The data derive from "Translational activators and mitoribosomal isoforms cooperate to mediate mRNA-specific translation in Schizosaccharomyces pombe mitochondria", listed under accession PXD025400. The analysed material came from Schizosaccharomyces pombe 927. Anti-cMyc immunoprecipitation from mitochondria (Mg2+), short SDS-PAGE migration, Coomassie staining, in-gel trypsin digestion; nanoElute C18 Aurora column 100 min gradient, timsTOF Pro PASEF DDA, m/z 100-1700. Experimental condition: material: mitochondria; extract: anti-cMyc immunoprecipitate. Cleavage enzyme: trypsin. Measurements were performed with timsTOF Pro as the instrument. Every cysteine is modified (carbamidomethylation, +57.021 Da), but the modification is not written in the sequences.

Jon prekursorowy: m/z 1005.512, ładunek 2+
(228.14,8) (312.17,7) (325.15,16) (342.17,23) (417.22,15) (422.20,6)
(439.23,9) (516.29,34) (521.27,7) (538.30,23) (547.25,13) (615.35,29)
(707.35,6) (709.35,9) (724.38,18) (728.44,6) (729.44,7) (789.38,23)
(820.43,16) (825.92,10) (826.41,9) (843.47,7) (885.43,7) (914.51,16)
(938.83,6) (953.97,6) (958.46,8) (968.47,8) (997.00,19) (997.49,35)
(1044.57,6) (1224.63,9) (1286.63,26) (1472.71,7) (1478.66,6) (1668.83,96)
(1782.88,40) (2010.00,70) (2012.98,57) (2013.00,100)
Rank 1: NLNPVWNEEADIVVQNR [0.99]
Mods: none
Formula: C87H136N26O29
Monoisotopic mass: 2008.9967 Da
Cleavages seen: 11 of 16
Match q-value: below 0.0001
Protein match: Uncharacterized protein C962.01 (SPCC962.01, O14065)
Location: 1120-1136
Neutral mass: 2009.009 Da
Order not shown by the fragments: N1-L2, N7-E9, Q15-R17
Fragment assignments: 417.22 y3, 516.29 y4, 615.35 y5, 728.44 y6, 843.47 y7, 914.51 y8, 1286.63 y11, 1472.71 y12, 1668.83 y14, 1782.88 y15, 228.14 b2, 342.17 b3, 439.23 b4, 538.30 b5, 724.38 b6, 825.92 y14-18^2, 826.41 y14-17^2, 325.15 b3-17, 422.20 b4-17, 521.27 b5-17, 707.35 b6-17, 997.00 precursor-17^2, 2010.00 precursor